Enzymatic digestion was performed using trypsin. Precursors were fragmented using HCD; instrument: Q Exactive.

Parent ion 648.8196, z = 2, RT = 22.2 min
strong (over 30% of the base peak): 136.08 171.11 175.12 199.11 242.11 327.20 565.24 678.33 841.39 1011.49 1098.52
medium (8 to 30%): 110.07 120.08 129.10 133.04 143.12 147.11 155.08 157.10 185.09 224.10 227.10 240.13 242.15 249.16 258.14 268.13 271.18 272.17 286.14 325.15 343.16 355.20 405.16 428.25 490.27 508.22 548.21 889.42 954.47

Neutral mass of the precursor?
Computed: 1295.625 Da. Method: (m/z − 1.00728) × 2.

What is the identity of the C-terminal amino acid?
R = arginine.

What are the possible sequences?
TPSGLYLGTCER, almost certain, 99%

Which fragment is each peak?
  175.12 y1
  508.22 y4
  565.24 y5
  678.33 y6
  841.39 y7
  954.47 y8
  1011.49 y9
  1098.52 y10
  199.11 b2
  286.14 b3
  343.16 b4
  548.21 y5-17
  268.13 b3-18
  325.15 b4-18
  171.11 a2
  258.14 a3
  157.10 int(PS-28)
  185.09 int(PS)
  224.10 int(PSG-18)
  242.11 int(PSG)
  355.20 int(PSGL)
  136.08 imm(Y)

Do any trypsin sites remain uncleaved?
No, none.

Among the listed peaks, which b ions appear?
b2, b3 and b4.

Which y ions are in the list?
y1, y4, y5, y6, y7, y8, y9 and y10.